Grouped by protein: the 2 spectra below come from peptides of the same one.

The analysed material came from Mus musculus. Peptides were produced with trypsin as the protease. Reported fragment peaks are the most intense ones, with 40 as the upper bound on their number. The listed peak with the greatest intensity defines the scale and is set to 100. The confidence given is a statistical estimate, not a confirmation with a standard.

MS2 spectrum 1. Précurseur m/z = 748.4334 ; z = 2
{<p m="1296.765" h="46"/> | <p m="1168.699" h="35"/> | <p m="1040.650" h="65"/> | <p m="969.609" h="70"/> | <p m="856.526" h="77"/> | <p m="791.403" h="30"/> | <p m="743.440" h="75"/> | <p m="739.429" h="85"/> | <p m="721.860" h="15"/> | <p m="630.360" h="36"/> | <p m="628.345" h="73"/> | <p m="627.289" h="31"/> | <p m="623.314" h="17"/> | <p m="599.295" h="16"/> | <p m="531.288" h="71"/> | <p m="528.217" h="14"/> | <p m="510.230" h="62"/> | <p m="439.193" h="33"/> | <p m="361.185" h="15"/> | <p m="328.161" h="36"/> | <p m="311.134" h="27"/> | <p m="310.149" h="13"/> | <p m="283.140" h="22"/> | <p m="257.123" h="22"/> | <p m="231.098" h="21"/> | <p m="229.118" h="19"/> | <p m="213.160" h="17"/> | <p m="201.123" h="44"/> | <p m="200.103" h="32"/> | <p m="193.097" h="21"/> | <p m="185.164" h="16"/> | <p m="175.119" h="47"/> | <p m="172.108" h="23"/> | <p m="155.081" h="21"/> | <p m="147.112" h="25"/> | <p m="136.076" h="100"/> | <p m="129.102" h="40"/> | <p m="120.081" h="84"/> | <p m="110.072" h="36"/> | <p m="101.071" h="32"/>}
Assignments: 175.12 y1 +R; 361.19 y2 +E[+57.0215]; 531.29 y4 +GL; 630.36 y5 +V; 743.44 y6 +L; 856.53 y7 +I; 969.61 y8 +L; 1040.65 y9 +A; 1168.70 y10 +Q; 1296.77 y12 +GA; 200.10 b2 +QA; 257.12 b3 +G; 328.16 b4 +A; 310.15 b4-18; 311.13 b4-17; 439.19 b5-17; 510.23 b6-17; 623.31 b7-17; 101.07 a1; 172.11 a2; 739.43 p-18^2; 185.16 internal LV-28; 213.16 internal LV
Peptide candidates:
1) QAGAQALILVGLE[+57.0215]R: 90%

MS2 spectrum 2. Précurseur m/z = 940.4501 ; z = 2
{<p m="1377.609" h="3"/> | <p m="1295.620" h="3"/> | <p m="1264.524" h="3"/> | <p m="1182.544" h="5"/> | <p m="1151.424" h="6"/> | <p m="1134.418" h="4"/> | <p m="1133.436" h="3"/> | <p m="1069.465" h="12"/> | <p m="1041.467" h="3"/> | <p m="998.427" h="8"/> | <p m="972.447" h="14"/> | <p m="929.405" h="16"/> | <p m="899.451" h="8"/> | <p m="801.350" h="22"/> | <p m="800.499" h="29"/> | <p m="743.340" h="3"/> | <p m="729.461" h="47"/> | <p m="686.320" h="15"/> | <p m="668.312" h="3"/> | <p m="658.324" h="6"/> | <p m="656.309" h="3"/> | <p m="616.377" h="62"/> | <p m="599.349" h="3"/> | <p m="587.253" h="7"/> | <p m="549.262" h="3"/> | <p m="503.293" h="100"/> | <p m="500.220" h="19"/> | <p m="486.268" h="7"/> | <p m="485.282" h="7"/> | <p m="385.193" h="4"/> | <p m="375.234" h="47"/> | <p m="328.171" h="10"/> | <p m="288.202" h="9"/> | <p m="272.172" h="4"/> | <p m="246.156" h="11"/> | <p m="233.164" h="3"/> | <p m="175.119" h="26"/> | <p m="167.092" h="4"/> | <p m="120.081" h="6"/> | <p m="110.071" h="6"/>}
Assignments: 175.12 y1 +R; 288.20 y2 +I; 375.23 y3 +S; 503.29 y4 +Q; 616.38 y5 +I; 729.46 y6 +L; 800.50 y7 +A; 328.17 b3 +GNR; 385.19 b4 +G; 500.22 b5 +D; 587.25 b6 +S; 686.32 b7 +V; 801.35 b8 +D; 929.41 b9 +Q; 1264.52 b12 +C[+47.9847]AL; 1377.61 b13 +I; 485.28 y4-18; 486.27 y4-17; 599.35 y5-17; 668.31 b7-18; 1133.44 b11-18; 1134.42 b11-17; 658.32 a7
Peptide candidates:
1) GNRGDSVDQC[+47.9847]ALIQSIR: 90%

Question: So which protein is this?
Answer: Collagen alpha-3(VI) chain (Col6a3, E9PWQ3).